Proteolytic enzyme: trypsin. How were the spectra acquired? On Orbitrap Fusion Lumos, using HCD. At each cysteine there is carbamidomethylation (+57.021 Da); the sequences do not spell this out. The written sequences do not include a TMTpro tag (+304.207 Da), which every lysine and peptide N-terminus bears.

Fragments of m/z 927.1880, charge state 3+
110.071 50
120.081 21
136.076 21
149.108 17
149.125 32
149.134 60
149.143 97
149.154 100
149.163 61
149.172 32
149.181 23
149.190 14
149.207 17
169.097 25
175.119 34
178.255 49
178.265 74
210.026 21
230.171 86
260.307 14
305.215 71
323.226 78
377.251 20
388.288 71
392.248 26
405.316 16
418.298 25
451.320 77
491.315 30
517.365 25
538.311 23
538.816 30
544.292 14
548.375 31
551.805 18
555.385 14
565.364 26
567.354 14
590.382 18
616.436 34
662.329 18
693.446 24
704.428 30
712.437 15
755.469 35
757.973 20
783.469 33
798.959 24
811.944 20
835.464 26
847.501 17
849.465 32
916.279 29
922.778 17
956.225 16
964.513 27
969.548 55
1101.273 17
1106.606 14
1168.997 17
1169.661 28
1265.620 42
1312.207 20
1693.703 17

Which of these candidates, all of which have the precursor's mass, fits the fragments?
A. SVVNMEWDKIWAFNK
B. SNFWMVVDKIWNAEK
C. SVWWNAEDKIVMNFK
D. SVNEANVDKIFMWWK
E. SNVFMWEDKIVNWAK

A (SVVNMEWDKIWAFNK).

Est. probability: 99%
Marked peaks:
imm. F 120.081
cleaved tag 305.215
b1 392.248
y1 451.320
b2 491.315
y2 565.364
b3 590.382
b4 704.428
y3 712.437
y7(2+) 757.973
y4 783.469
b5 835.464
WDKI internal 847.501
b9(2+) 849.465
b6 964.513
y5 969.548
b8 1265.620